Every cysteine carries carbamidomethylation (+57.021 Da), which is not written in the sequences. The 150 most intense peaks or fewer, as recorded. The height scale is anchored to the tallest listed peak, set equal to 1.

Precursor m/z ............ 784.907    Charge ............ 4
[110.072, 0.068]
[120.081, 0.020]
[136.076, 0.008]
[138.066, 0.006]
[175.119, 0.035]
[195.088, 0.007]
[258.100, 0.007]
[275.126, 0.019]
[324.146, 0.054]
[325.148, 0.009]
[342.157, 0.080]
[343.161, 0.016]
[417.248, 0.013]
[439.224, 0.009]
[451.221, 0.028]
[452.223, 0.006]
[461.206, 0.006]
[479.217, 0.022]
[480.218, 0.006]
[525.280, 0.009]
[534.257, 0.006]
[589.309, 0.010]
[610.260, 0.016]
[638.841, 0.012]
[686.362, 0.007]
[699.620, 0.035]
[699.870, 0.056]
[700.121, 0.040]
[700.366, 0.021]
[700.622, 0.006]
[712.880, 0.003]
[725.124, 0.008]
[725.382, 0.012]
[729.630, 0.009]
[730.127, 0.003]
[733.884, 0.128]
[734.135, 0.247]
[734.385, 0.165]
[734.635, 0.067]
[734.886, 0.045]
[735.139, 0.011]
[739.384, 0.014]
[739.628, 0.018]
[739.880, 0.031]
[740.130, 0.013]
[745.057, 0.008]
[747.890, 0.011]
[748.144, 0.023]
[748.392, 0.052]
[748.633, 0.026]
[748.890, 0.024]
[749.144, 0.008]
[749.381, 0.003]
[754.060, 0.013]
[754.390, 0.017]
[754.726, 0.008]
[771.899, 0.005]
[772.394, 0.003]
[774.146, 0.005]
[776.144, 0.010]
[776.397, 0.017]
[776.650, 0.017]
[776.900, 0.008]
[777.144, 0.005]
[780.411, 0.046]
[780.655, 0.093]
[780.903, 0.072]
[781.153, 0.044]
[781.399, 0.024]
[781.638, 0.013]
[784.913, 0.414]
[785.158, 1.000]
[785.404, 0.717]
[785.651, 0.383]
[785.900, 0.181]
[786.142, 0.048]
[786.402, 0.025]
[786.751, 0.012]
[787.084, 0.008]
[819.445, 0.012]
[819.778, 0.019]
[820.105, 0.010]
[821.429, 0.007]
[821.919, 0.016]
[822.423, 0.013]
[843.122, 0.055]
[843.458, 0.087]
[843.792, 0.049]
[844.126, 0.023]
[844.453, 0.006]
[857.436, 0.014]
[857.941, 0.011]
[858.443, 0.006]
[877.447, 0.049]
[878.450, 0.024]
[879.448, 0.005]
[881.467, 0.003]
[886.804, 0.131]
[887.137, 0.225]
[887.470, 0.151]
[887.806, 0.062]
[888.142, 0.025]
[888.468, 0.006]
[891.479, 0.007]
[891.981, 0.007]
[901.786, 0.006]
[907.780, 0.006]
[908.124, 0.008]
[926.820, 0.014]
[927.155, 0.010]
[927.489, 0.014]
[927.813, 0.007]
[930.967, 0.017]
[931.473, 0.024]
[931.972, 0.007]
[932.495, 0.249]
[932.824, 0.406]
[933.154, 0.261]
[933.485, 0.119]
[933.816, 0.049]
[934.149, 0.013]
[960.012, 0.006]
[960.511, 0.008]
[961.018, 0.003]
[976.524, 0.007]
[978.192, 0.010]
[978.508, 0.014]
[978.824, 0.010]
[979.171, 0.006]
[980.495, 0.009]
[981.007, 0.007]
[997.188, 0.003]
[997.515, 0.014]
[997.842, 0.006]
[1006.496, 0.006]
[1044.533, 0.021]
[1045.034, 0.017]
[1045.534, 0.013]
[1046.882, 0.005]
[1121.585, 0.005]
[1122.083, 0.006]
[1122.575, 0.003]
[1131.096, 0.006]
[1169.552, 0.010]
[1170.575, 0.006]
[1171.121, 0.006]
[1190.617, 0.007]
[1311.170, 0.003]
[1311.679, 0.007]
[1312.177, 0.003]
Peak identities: 175.12 (y1 +R), 417.25 (y3 +IE), 877.45 (y7), 439.22 (y7++), 1006.50 (y8 +E), 1169.55 (y9 +Y), 748.39 (y12++ +LGR), 821.92 (y13++ +F), 857.44 (y14++ +A), 930.97 (y15++ +F), 980.50 (y16++ +V), 1044.53 (y18++ +GA), 819.45 (y21+++ +VLR), 843.12 (y22+++ +A), 886.80 (y23+++ +M), 932.50 (y24+++ +H), 699.62 (y24++++), 733.88 (y25++++ +H), 997.19 (y26+++ +G), 748.14 (y26++++), 342.16 (b3 +FGH), 479.22 (b4 +H), 610.26 (b5 +M), 525.28 (b9++), 589.31 (b11++ +GA), 638.84 (b12++ +V), 747.89 (b14++ +FA), 821.43 (b15++ +F), 754.06 (b20+++), 739.88 (y12-NH3++), 324.15 (b3-H2O), 461.21 (b4-H2O), 739.38 (b14-NH3++), 1121.59 (b20-H2O++), 451.22 (a4), 780.41 (prec-H2O++++), 780.66 (prec-NH3++++), 195.09 (internal GH), 275.13 (internal HH), 110.07 (H immonium), 120.08 (F immonium), 136.08 (Y immonium), 325.15 (b3-H2O isotope), 343.16 (b3 isotope), 452.22 (a4 isotope), 480.22 (b4 isotope), 699.87 (y24++++ isotope), 700.12 (y24++++ 2nd isotope), 700.37 (y24++++ 3rd isotope), 734.14 (y25++++ isotope), 734.39 (y25++++ 2nd isotope), 734.64 (y25++++ 3rd isotope), 748.89 (y12++ isotope), 754.39 (b20+++ isotope), 754.73 (b20+++ 2nd isotope), 780.90 (prec-NH3++++ isotope), 781.15 (prec-NH3++++ 2nd isotope), 781.40 (prec-NH3++++ 3rd isotope), 819.78 (y21+++ isotope), 822.42 (y13++ isotope), 843.46 (y22+++ isotope), 843.79 (y22+++ 2nd isotope), 844.13 (y22+++ 3rd isotope), 857.94 (y14++ isotope), 858.44 (y14++ 2nd isotope), 878.45 (y7 isotope), 879.45 (y7 2nd isotope), 887.14 (y23+++ isotope), 887.47 (y23+++ 2nd isotope), 887.81 (y23+++ 3rd isotope), 931.47 (y15++ isotope), 931.97 (y15++ 2nd isotope), 932.82 (y24+++ isotope), 933.15 (y24+++ 2nd isotope), 933.49 (y24+++ 3rd isotope), 1045.03 (y18++ isotope), 1045.53 (y18++ 2nd isotope), 1122.08 (b20-H2O++ isotope), 1122.58 (b20-H2O++ 2nd isotope)
Putative peptide: FGHHMAVLRGAVFAFLGRYEPFSEIER
Posterior probability: 99%
Chemical formula: C146H214N40O36S; Explained intensity: 53%; Protein: Kelch-like protein 34 (KLHL34, Q8N239); Location: 517-543; Protein's organism: Homo sapiens; Observed mass: 3135.599 Da; Residues whose order the peaks leave open: V7-R9, G10-A11, L16-R18, P21-E24, I25-E26

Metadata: Biological source: Homo sapiens. Proteins were digested with trypsin. Spectra were acquired by HCD fragmentation.